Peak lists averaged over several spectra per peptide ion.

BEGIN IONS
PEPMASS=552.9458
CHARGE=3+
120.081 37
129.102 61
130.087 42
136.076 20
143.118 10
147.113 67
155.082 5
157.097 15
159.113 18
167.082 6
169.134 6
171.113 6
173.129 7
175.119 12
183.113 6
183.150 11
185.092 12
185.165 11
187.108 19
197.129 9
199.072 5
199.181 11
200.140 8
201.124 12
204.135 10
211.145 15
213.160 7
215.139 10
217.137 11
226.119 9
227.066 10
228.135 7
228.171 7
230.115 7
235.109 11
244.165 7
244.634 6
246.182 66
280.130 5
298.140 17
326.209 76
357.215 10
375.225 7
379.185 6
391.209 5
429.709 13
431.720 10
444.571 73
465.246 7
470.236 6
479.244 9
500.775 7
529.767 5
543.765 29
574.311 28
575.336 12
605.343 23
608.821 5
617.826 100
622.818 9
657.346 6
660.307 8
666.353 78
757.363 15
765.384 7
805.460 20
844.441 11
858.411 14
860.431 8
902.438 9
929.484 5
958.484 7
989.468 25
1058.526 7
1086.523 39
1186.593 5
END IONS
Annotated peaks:
y1: 147.113
y2: 246.182
y3: 375.225
y5: 575.336
y8: 844.441
y9++: 500.775
y10++: 574.311
y11++: 617.826
y12++: 666.353
y12+++: 444.571
b2: 227.066
y1-H2O: 129.102
y1-NH3: 130.087
y2-H2O: 228.171
y3-H2O: 357.215
y11-H2O++: 608.821
y12-H2O++: 657.346
a2: 199.072
a3: 298.140
internal SFR: 391.209
Imm-F: 120.081
ID: Q(pyro)DVPSFRPGDTVEVK 99%
Formula: C73H113N19O25
Bonds covered: 10 of 14
Protein match: Large ribosomal subunit protein bL19 (rplS, P0A7K6)
Order not fixed by the main ion series: Q1-D2, P8-D10, T11-V12

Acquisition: This sample is of Escherichia coli origin. Fragmentation used: HCD.